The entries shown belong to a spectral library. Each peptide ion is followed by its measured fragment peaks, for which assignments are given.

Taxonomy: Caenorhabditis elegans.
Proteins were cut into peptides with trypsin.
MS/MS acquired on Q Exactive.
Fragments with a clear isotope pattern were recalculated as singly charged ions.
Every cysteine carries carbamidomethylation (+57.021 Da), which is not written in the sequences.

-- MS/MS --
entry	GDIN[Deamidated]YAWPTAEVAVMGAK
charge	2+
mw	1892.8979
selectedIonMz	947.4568
peak_mz | Relative | Ion
159.092 | 9.28 | immonium W
228.134 | 1.36 | 
229.118 | 1.04 | int DI
233.093 | 2.18 | 
251.102 | 7.47 | int N[Deamidated]Y-CO
258.123 | 2.01 | int AW
278.114 | 1.09 | 
279.097 | 6.61 | int N[Deamidated]Y
286.139 | 1.48 | b3+
291.098 | 1.48 | 
349.150 | 1.03 | 
350.134 | 7.96 | int N[Deamidated]YA
359.135 | 2.90 | 
399.185 | 8.36 | 
404.179 | 1.58 | 
406.214 | 8.79 | y4+
430.168 | 2.92 | 
451.145 | 4.45 | 
498.252 | 1.65 | 
504.171 | 1.68 | 
505.279 | 5.64 | y5+
518.222 | 1.89 | 
522.186 | 2.22 | 
536.224 | 3.92 | 
537.288 | 2.49 | y11++
546.212 | 1.08 | 
564.233 | 2.11 | b5+
569.296 | 6.85 | int PTAEVA
576.318 | 8.84 | y6+
589.269 | 2.38 | 
617.257 | 2.04 | b6-H2O+
635.270 | 4.92 | b6+
640.362 | 1.02 | 
668.366 | 7.32 | 
675.386 | 1.51 | y7+
708.270 | 1.14 | 
755.365 | 1.03 | 
799.403 | 1.43 | 
804.432 | 1.18 | y8+
821.349 | 1.80 | b7+
854.432 | 1.03 | 
875.474 | 1.28 | y9+
976.524 | 1.77 | y10+
1073.567 | 100.00 | y11+
1259.637 | 26.37 | y12+
1330.680 | 17.54 | y13+
Assignment confidence: 0.95

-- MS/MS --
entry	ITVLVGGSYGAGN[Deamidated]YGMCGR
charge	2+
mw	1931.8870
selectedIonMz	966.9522
peak_mz | Relative | Ion
173.128 | 1.82 | int TV-CO
174.160 | 1.78 | 
175.119 | 2.07 | y1+
185.164 | 8.11 | int VL-CO
187.144 | 3.20 | a2+
197.128 | 14.58 | b2-H2O+
201.123 | 5.78 | int TV
213.160 | 10.90 | int VL
215.139 | 7.79 | b2+
232.140 | 2.81 | y2+
251.176 | 2.99 | 
269.183 | 3.52 | 
296.196 | 52.69 | b3-H2O+
312.228 | 2.82 | int VLV
314.207 | 33.74 | b3+
326.203 | 1.01 | 
368.252 | 1.16 | 
385.281 | 2.90 | 
392.170 | 4.88 | y3+
395.265 | 7.87 | 
399.295 | 10.00 | a4+
409.279 | 6.78 | b4-H2O+
413.275 | 12.34 | int TVLV
427.291 | 19.69 | b4+
452.286 | 2.30 | 
498.363 | 1.73 | a5+
508.348 | 5.07 | b5-H2O+
526.356 | 3.20 | b5+
580.232 | 9.69 | y5+
743.295 | 50.93 | y6+
840.309 | 2.35 | 
858.320 | 5.71 | y7+
914.365 | 1.92 | 
915.344 | 15.25 | y8+
986.383 | 6.06 | y9+
1042.422 | 3.21 | 
1043.403 | 25.98 | y10+
1205.481 | 2.71 | 
1206.463 | 15.01 | y11+
1293.501 | 10.44 | y12+
1349.542 | 2.61 | 
1350.519 | 22.51 | y13+
1389.525 | 5.49 | y14-H2O+
1406.563 | 10.54 | 
1407.540 | 100.00 | y14+
1505.628 | 4.92 | 
1506.610 | 34.96 | y15+
1619.690 | 9.72 | y16+
Assignment confidence: 0.99